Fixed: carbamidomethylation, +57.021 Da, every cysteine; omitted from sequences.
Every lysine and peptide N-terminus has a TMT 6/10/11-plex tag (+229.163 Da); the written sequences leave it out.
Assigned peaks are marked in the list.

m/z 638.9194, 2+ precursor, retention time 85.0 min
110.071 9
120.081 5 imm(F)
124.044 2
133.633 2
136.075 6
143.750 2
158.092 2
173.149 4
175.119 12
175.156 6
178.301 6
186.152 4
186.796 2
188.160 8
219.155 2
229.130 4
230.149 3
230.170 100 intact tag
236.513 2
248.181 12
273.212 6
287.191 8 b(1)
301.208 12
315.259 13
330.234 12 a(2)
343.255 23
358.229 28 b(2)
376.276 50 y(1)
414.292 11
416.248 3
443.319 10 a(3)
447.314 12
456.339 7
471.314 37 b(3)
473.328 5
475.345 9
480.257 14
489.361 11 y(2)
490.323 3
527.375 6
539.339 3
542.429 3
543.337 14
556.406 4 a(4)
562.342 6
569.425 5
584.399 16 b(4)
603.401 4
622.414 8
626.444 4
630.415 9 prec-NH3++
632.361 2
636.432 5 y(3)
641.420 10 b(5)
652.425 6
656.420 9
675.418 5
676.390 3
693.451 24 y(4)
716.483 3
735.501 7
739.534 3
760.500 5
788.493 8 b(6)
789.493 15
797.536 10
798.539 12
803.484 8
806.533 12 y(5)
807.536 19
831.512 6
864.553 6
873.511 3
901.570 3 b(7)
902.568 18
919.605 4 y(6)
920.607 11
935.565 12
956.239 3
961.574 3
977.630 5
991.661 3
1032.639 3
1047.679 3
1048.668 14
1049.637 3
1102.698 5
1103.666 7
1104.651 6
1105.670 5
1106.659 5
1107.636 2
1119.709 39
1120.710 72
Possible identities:
1. GAIIGFLK (80%)
2. GAIIGFIK (10%)

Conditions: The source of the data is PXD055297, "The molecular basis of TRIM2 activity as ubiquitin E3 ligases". The study's record names Homo sapiens and Mus musculus. Experimental condition: method: TMT isobaric labelling, high pH reversed-phase fractionation, nanoLC-MS/MS DDA; fraction: fraction 7. The protein sample was treated with trypsin for digestion. Spectra were acquired by HCD fragmentation.